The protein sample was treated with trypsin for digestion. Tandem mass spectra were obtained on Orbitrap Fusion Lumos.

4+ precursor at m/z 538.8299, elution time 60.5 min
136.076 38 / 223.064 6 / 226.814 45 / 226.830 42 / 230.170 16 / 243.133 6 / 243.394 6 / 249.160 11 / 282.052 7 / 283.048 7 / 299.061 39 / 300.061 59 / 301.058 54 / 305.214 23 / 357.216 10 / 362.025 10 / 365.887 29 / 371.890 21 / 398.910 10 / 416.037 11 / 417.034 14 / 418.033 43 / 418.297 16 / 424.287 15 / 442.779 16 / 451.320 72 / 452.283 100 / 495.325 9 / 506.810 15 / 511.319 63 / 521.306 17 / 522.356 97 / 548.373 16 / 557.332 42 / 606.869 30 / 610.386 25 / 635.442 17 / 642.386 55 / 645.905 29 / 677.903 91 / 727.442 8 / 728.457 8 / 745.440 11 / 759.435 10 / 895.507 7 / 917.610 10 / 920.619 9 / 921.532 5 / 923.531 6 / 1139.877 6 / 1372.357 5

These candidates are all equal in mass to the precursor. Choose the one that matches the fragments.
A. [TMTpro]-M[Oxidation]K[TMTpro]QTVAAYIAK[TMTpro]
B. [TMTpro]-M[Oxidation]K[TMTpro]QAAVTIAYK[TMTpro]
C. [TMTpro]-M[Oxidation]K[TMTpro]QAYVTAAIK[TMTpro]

A.

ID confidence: 0.99
Ion assignments: imm Y (136.076), whole tag (305.214), b2++ (442.779), y1 (451.320), b3++ (506.810), y2 (522.356), b4++ (557.332), b5++ (606.869), y3 (635.442), b6++ (642.386), b7++ (677.903), b8++ (759.435)